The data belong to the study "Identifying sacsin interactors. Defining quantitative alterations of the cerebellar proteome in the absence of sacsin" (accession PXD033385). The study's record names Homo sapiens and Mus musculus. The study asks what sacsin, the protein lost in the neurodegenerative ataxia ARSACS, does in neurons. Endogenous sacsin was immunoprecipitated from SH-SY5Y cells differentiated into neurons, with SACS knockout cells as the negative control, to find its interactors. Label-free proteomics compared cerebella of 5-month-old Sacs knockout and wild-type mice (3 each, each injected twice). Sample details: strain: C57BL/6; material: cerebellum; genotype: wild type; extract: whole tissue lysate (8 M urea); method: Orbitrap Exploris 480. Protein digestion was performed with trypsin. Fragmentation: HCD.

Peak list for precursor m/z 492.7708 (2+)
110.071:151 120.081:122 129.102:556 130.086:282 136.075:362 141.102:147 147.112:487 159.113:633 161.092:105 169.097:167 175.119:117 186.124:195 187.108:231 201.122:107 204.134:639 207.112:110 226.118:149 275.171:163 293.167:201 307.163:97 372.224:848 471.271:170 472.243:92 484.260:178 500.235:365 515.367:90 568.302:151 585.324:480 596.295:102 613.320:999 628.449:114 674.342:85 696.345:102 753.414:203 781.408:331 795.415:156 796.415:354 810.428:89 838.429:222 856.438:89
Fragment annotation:
y1 147.112
y2 204.134
y3 275.171
y4 372.224
b3 500.235
b4 613.320
b4^2 307.163
b6 781.408
b7 838.429
y1-18 129.102
y1-17 130.086
y2-18 186.124
y2-17 187.108
b4-17 596.295
a3 472.243
a4 585.324
a6 753.414
precursor-17^2 484.260
internal-PA-28 141.102
internal-PA 169.097
internal-PAG 226.118
Top hit: [Carbamyl]-RNWIPAGK (medium)
Neutral mass: 983.527 Da